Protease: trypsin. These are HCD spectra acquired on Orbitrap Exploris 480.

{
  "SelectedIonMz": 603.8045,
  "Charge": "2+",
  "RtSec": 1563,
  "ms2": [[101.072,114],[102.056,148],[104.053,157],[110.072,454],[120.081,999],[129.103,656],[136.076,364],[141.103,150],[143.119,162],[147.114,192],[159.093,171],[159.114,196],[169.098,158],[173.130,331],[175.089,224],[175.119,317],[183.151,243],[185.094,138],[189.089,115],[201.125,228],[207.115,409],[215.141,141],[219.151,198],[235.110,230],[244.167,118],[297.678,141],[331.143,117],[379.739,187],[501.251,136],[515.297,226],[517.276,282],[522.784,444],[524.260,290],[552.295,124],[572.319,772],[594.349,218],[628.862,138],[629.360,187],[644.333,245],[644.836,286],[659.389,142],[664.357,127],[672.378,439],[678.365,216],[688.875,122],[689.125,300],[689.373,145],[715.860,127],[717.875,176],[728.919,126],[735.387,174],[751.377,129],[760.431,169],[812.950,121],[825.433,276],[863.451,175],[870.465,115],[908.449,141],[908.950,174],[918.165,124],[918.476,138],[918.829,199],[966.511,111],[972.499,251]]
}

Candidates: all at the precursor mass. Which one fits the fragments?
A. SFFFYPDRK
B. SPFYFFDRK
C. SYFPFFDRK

A

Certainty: very high, 99%
Fragment assignments: 120.081 = immonium F, 129.103 = y1-H2O, 136.076 = immonium Y, 147.114 = y1, 207.115 = a2, 235.110 = b2, 515.297 = y4, 678.365 = y5, 825.433 = y6, 972.499 = y7